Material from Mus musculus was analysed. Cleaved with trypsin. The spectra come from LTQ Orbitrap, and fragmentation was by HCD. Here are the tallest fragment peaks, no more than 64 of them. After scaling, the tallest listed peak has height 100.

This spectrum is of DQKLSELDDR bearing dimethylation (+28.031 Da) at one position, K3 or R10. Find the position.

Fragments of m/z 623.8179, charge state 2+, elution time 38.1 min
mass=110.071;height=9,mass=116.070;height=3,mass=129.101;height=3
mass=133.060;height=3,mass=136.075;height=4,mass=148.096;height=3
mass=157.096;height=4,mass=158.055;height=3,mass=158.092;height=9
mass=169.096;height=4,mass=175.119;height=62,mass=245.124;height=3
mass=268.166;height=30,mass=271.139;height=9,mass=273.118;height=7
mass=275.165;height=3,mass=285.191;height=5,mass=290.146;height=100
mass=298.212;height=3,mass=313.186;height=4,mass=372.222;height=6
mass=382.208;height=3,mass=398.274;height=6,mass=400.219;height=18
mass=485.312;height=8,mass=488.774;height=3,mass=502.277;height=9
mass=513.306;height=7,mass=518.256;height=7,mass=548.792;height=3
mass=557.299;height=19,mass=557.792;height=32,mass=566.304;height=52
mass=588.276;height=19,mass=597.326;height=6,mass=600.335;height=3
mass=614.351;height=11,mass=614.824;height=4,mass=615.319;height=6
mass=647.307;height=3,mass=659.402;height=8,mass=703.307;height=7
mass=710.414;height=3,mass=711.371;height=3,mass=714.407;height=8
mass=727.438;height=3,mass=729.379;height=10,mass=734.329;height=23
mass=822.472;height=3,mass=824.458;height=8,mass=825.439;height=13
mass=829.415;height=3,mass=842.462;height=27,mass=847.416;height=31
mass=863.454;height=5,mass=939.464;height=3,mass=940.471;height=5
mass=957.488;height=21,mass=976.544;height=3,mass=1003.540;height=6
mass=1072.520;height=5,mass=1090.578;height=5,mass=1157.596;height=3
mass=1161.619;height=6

y(1)+ at 175.119, y(2)+ at 290.146 and y(7)+ at 847.416 will fit K3 but will not fit R10. Result: site K3, DQK(+28.03)LSELDDR.

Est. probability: 90%
Ion assignments: y(1)-NH3+ 158.09, y(1)+ 175.12, y(2)-NH3+ 273.12, internal QK(+28.03) 285.19, y(2)+ 290.15, a(3)+ 372.22, b(3)-H2O+ 382.21, internal QK(+28.03)L 398.27, b(3)+ 400.22, a(4)+ 485.31, y(8)++ 502.28, b(4)+ 513.31, y(4)+ 518.26, y(9)-H2O++ 557.30, y(9)-NH3++ 557.79, y(9)++ 566.30, b(5)+ 600.34, b(6)-H2O+ 711.37, b(6)+ 729.38, y(6)+ 734.33, b(7)-H2O+ 824.46, b(7)-NH3+ 825.44, b(7)+ 842.46, y(7)+ 847.42, b(8)-NH3+ 940.47, b(8)+ 957.49, y(8)+ 1003.54, b(9)+ 1072.52